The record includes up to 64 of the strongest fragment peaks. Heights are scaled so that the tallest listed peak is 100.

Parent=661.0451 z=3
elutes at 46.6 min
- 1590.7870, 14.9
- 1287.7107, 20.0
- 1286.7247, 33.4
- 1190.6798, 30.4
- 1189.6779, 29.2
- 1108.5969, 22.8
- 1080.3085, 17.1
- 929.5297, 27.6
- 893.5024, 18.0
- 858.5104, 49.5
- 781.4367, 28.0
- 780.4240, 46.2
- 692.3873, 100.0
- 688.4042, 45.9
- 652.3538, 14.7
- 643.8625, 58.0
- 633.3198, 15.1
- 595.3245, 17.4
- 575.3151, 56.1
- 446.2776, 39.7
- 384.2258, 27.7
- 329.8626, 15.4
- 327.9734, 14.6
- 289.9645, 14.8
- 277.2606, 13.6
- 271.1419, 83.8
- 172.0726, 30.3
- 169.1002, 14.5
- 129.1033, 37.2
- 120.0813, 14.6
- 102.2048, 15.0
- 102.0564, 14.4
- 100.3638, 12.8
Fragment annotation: 102.0564 is imm E | 172.0726 is b2 | 271.1419 is b3 | 384.2258 is b4 | 446.2776 is y4 | 575.3151 is y5 | 643.8625 is y12 2+ | 688.4042 is y6 | 692.3873 is y13 2+ | 858.5104 is y8 | 1189.6779 is y11 | 1190.6798 is y11 13C | 1286.7247 is y12
Rank 1: NGVLITPPPYAGILEGITR
Match probability: 0.99
Also possible: n/a
Mods: none
Molecular formula: C91H149N23O26
Calculated monoisotopic mass: 1980.1044 Da
Precursor error: +4.6 ppm
Cleavages seen: 10 of 18
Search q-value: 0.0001
Source protein: Branched-chain-amino-acid aminotransferase (ilvE, A0A1M6E5K7)
Position in protein: 195-213
Precursor neutral mass: 1980.113 Da

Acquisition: The sample comes from Desulfofundulus sp. TPOSR. Recorded for this sample: strain: TPOSR (DSM 110707); genome: GCF_011393055.1; material: cells; treatment: lactate (20 mM) as electron donor; time: mid-exponential phase. The protease here was trypsin. Acquisition details: instrument Orbitrap Exploris 480, fragmentation HCD.